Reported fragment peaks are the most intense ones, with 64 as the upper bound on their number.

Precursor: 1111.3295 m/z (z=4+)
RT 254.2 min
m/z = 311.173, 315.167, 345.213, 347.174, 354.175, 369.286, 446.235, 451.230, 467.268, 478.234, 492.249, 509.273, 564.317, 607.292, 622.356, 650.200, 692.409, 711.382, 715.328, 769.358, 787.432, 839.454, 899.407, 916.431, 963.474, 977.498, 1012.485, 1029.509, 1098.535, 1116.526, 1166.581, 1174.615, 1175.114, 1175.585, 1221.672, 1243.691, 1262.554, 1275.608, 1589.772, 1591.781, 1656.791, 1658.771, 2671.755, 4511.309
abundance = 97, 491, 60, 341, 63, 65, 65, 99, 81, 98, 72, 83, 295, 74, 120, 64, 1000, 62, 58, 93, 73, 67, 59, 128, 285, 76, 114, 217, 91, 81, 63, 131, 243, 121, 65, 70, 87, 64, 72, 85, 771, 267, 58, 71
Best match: NSLYQYFLSYLQSLLLFPPQQLKPPPELC(cam)PEDINTFK via the M+1 peak [probable]
Modified residues: carbamidomethylation on C29
Molecular formula: C210H314N46O58S
Monoisotopic mass: 4440.2756 Da
Bonds covered: 11 of 36
Protein: MICOS complex subunit MIC60 (IMMT, Q16891)
Protein positions: 653-689
Precursor neutral mass: 4441.289 Da (M+1 peak)
Order taken from the database: N1-L3, Q5-Y6, Y10-F17, P18-K23, P24-C29, P30-D32, N34-K37
Fragment ions: b3 at 315.167, internal-PQQ at 354.175, internal-PPQQ at 451.230, b4 at 478.234, y4-NH3 at 492.249, y4 at 509.273, internal-PPQQL at 564.317, y5 at 622.356, internal-PPQQLK at 692.409, b6 at 769.358, b7-NH3 at 899.407, b7 at 916.431, y8 at 963.474, b8-NH3 at 1012.485, b8 at 1029.509, b9-H2O at 1098.535, b9 at 1116.526, y20²⁺ at 1174.615, y20²⁺ 13C at 1175.114, b10-NH3 at 1262.554, b13-H2O at 1589.772, y14 at 1656.791

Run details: Derived from Homo sapiens. The enzyme used for digestion was trypsin. Frag. method: HCD.